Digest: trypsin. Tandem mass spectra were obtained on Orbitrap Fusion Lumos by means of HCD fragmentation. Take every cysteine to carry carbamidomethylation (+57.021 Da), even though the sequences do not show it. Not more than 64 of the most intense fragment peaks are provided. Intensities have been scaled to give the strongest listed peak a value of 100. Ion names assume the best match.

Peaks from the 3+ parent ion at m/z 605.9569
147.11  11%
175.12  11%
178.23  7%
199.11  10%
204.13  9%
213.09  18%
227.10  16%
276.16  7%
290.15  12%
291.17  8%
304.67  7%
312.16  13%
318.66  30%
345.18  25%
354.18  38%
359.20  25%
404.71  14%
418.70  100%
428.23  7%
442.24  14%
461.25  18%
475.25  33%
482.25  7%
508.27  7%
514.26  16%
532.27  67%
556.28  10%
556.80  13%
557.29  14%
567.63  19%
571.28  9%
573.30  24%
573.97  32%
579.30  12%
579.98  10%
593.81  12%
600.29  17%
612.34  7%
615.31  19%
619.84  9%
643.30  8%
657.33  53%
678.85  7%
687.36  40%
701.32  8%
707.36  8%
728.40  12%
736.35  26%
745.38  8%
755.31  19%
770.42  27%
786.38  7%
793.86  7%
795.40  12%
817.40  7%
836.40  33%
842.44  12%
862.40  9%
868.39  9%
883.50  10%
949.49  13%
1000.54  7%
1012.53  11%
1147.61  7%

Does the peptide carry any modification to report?
Yes. Present: phosphorylation on T11.

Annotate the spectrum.
147.11 is y1; 204.13 is y2; 291.17 is y3; 532.27 is y6; 736.35 is y14(2+); 793.86 is y15(2+); 345.18 is b3; 571.28 is b5; 862.40 is b8; 514.26 is y6-H2O; 615.31 is y7-H3PO4; 728.40 is y8-H3PO4; 1000.54 is y11-H3PO4; 1147.61 is y12-H3PO4; 687.36 is y14-H3PO4(2+); 795.40 is y16-H3PO4(2+); 701.32 is b6-NH3; 593.81 is b11-H3PO4(2+); 786.38 is b16-H3PO4(2+); 573.30 is p-H3PO4(3+); 600.29 is p-NH3(3+)

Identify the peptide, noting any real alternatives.
KTDPEFSGKLT[Phospho]PGSSGK (confidence 0.99)

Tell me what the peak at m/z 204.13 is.
At m/z 204.13 the ion is y2, which denotes the last 2 residues (GK), charge 1+.